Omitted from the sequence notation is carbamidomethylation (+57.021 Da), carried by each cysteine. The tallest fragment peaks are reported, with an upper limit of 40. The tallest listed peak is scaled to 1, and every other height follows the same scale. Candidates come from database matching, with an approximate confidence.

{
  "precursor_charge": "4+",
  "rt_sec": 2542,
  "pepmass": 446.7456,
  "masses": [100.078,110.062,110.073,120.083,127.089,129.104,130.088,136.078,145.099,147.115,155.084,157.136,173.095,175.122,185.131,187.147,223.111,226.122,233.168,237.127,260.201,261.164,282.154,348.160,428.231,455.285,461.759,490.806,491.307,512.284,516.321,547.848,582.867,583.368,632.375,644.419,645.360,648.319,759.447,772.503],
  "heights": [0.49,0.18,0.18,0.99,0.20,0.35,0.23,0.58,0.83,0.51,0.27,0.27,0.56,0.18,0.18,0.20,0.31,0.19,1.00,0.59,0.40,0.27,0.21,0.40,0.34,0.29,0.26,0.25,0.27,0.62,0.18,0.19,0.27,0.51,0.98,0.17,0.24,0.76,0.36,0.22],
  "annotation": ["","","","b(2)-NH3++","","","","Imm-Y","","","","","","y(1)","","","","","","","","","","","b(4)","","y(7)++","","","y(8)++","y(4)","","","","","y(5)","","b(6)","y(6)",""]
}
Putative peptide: VRGDYGITYDKDILR
Confidence in the match: secure
Modified residues: none
Chemical formula: C79H126N22O25
Monoisotopic mass: 1782.9264 Da
Matched intensity: 29%
Bonds covered: 8 of 14
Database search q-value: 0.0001
Taxon: Brochothrix thermosphacta
Neutral mass: 1782.953 Da

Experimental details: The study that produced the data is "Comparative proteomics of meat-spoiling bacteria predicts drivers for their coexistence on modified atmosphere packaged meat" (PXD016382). The protease used was trypsin. Peptides were fragmented with HCD and the spectra were recorded on Q Exactive HF-X.